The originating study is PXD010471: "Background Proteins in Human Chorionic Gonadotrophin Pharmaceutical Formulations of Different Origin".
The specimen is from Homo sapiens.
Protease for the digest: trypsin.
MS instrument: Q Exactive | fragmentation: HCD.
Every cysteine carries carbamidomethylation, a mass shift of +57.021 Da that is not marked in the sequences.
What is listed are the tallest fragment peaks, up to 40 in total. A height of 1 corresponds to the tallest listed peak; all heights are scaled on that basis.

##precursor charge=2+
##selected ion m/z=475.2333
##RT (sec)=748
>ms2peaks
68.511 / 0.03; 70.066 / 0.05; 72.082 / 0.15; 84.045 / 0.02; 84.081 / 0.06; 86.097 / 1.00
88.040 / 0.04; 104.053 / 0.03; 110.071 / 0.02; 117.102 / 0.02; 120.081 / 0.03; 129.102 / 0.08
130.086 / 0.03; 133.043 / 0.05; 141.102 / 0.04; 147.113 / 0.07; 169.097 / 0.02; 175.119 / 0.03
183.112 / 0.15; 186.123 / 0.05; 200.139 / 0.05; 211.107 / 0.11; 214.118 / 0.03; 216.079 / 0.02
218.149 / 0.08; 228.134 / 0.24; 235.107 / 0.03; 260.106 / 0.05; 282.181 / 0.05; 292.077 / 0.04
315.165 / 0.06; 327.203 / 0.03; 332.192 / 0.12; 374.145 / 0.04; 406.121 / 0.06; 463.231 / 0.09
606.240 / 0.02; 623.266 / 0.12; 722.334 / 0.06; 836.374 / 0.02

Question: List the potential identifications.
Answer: LNVCMNAK - 0.99

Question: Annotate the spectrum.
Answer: 72.082 = V immonium; 84.081 = K-NH3 immonium; 86.097 = L/I immonium; 104.053 = M immonium; 129.102 = y1-H2O; 130.086 = y1-NH3; 133.043 = C(cam) immonium; 147.113 = y1; 186.123 = internal-NV-CO; 200.139 = a2; 211.107 = b2-NH3; 214.118 = internal-NV; 218.149 = y2; 228.134 = b2; 260.106 = internal-VC; 292.077 = internal-CM; 315.165 = y3-NH3; 327.203 = b3; 332.192 = y3; 406.121 = internal-CMN; 463.231 = y4; 606.240 = y5-NH3; 623.266 = y5; 722.334 = y6; 836.374 = y7

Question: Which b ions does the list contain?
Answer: b2 and b3.

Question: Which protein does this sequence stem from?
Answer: Folate receptor alpha (FOLR1, P15328), residues 34 to 41 (shared; other genes: 1).

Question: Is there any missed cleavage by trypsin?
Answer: No, none.